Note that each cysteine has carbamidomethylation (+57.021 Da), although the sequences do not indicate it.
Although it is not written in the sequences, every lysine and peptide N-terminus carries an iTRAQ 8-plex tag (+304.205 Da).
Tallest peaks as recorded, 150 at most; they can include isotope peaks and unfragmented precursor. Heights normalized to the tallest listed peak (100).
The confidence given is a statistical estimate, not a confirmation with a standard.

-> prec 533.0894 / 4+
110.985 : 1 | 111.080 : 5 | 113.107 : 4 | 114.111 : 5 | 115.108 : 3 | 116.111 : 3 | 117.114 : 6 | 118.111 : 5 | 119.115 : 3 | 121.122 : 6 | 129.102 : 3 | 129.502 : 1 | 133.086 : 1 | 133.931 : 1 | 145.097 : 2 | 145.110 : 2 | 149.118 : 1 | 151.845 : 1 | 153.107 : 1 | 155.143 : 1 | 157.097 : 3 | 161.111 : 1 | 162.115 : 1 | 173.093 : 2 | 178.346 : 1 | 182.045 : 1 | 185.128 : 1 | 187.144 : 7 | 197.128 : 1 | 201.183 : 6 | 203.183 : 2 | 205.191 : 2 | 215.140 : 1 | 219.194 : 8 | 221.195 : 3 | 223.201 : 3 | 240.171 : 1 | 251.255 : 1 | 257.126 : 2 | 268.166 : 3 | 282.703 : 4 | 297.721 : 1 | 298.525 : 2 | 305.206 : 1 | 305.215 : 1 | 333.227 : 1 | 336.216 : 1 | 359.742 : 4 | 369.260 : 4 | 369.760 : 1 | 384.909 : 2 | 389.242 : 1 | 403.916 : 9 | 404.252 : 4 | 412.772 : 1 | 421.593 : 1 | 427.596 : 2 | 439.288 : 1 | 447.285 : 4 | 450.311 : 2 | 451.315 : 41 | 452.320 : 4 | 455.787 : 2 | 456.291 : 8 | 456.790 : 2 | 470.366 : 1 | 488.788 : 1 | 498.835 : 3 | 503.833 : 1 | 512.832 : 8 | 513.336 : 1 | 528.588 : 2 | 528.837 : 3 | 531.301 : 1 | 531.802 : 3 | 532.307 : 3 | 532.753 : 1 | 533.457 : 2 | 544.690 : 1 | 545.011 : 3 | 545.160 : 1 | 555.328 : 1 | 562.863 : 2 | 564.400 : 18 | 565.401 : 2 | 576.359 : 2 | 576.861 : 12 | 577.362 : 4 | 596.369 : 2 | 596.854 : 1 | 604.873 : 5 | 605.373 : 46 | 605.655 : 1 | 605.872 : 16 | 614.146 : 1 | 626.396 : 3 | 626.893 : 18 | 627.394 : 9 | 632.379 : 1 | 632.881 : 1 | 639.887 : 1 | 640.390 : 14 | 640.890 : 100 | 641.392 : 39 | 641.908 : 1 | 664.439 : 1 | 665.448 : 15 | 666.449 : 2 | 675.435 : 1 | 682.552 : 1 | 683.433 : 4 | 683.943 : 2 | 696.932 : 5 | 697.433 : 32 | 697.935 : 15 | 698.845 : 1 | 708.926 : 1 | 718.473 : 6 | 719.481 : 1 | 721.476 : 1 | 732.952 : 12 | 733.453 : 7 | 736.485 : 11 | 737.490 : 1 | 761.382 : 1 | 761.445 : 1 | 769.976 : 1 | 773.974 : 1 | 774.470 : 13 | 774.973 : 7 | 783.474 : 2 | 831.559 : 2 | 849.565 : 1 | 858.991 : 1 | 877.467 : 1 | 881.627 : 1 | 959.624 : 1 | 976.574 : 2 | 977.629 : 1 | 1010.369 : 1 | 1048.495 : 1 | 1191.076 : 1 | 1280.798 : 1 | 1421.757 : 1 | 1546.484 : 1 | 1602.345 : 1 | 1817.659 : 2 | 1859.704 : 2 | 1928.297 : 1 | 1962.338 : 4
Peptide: KSSLQGAIATLK
Estimated confidence: 99%
PTMs: only the fixed ones
Chemical formula: C74[13C]21H169N24[15N]3O26
Precursor error: -2.9 ppm
Bond coverage: 11 of 11
Fragment matches: 640.890 b7++; 605.373 b6++; 451.315 y1; 641.392 b7++ M+1; 697.433 b8++; 564.400 y2; 605.872 b6++ M+1; 665.448 y3; 697.935 b8++ M+1; 774.470 b10-H2O++; 732.952 b9++; 576.861 b5++; 736.485 y4; 512.832 b4++; 456.291 b3++; 733.453 b9++ M+1; 774.973 b10-H2O++ M+1; 187.144 internal-TL-CO; 718.473 y4-H2O; 121.122 tag reporter; 117.114 tag reporter; 118.111 tag reporter; 114.111 tag reporter; 359.742 y4-H2O++; 452.320 y1 M+1; 113.107 tag reporter; 282.703 y2++; 369.260 b1++; 577.362 b5++ M+1; 447.285 b3-H2O++; 115.108 tag reporter; 528.837 precursor-NH3++++; 119.115 tag reporter; 116.111 tag reporter; 783.474 b10++; 565.401 y2 M+1; 173.093 internal-AT; 145.097 internal-AT-CO; 596.369 b6-H2O++; 456.790 b3++ M+1; 666.449 y3 M+1; 257.126 internal-QGA; 528.588 precursor-H2O++++; 831.559 y5-H2O; 719.481 y4-H2O M+1; 849.565 y5; 412.772 b2++; 632.379 b7-NH3++; 632.881 b7-NH3++ M+1; 737.490 y4 M+1; 513.336 b4++ M+1; 215.140 internal-TL; 197.128 internal-TL-H2O; 596.854 b6-NH3++; 305.215 tag ion; 333.227 y3++; 977.629 y7; 185.128 internal-AI; 959.624 y7-H2O; 369.760 b1++ M+1

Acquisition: The sample originates from Phaeodactylum tricornutum. Sample conditions: material: cells; fraction: fraction 2. Mass spectrometer: LTQ Orbitrap Velos.